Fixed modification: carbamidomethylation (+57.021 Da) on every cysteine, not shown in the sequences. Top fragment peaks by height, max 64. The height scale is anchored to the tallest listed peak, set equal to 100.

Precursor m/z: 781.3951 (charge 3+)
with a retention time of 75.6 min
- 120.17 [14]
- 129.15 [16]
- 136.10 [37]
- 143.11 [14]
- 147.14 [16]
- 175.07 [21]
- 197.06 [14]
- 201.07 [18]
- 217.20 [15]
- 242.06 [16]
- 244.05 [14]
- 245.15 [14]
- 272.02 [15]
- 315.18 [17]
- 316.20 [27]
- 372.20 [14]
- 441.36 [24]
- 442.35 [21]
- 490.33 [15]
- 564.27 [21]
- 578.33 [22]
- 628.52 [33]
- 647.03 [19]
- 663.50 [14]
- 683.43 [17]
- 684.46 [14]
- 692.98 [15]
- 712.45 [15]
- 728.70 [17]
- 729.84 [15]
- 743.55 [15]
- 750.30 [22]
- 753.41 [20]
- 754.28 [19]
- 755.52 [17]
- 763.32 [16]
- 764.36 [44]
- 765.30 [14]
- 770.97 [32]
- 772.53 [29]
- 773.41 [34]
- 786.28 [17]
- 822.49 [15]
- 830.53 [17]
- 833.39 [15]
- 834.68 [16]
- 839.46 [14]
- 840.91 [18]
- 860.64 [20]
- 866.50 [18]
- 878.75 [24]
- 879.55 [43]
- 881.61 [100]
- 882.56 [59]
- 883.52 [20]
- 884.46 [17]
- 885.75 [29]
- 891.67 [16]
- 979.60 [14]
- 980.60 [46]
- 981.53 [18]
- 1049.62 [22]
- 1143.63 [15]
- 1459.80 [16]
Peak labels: immonium F (120.17), immonium Y (136.10), y1 (175.07), b2 (315.18), b3 (372.20), y8++ (441.36), b8-H2O (753.41), b15-H2O++ (770.97), y14++ (786.28), b9-H2O (866.50), y8 (881.61), y8 isotope (882.56), y9 (980.60), y10 (1143.63)
Proposed sequence: QWGEGAAAIPFAYVPSSQHAVR (fairly high, 90%)
Modifications: none; Chemical formula: C107H156N30O30; Explained intensity: 31%; Bonds covered: 7 of 21; Protein match: non-specific serine/threonine protein kinase (TGME49_229630, S8F350); Organism: Toxoplasma gondii; Residues the ladder does not order: Q1-W2, E4-A8, I9-A12, P15-V21

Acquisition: Organism(s): Toxoplasma gondii. The protease here was trypsin. The instrument used was Orbitrap Eclipse. The fragment scans are low resolution (about ±0.5 m/z).